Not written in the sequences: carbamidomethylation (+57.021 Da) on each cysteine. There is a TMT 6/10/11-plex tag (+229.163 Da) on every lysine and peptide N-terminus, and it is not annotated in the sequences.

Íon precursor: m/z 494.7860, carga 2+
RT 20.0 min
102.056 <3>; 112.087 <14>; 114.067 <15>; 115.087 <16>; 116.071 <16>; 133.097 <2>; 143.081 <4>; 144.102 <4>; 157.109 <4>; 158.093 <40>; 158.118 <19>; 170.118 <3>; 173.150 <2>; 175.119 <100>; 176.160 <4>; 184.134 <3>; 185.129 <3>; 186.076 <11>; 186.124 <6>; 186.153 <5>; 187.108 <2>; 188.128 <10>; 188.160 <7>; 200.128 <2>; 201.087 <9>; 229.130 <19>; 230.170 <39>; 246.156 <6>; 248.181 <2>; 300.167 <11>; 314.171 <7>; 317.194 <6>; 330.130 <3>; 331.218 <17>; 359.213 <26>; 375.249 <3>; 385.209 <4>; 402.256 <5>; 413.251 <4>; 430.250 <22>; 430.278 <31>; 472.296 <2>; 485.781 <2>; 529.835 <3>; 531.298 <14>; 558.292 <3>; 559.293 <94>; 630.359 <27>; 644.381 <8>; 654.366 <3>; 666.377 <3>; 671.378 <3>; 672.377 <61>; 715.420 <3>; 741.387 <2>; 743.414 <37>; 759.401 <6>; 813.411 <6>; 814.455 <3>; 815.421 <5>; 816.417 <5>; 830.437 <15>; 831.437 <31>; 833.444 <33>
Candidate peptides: {"EAELAAR": "secure"}
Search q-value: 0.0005
Measured neutral mass: 987.557 Da
Order taken from the database: none
Marked peaks: y1 = 175.119, b3 = 559.293, b4 = 672.377, y1-NH3 = 158.093, whole tag = 230.170, b5 = 743.414, y4 = 430.278, y6 = 630.359, b1 = 359.213, b2 = 430.250, y2-NH3 = 229.130, a1 = 331.218, AA-CO internal = 115.087, a3 = 531.298, imm. R-NH3 = 112.087, y3-NH3 = 300.167, AE internal = 201.087, a4 = 644.381, AEL internal = 314.171, y2 = 246.156, y3 = 317.194, a2 = 402.256, y1-H2O = 157.109, AELA internal = 385.209, y4-NH3 = 413.251, AA internal = 143.081, LA internal = 185.129, a5 = 715.420, imm. E = 102.056, b4-H2O = 654.366, b6 = 814.455, prec-H2O^2 = 485.781

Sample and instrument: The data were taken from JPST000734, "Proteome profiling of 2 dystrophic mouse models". This one is from Mus musculus. Sample conditions: strain: C57BL/6 background; material: tibialis anterior muscle; health: mixed: healthy and Duchenne muscular dystrophy models; time: 80 weeks of age; multiplexed genotypes: wild type, mdx, mdx52 (3 mice each); fraction: IEF fraction 45. Enzyme: trypsin. Instrument and fragmentation method: Q Exactive, HCD.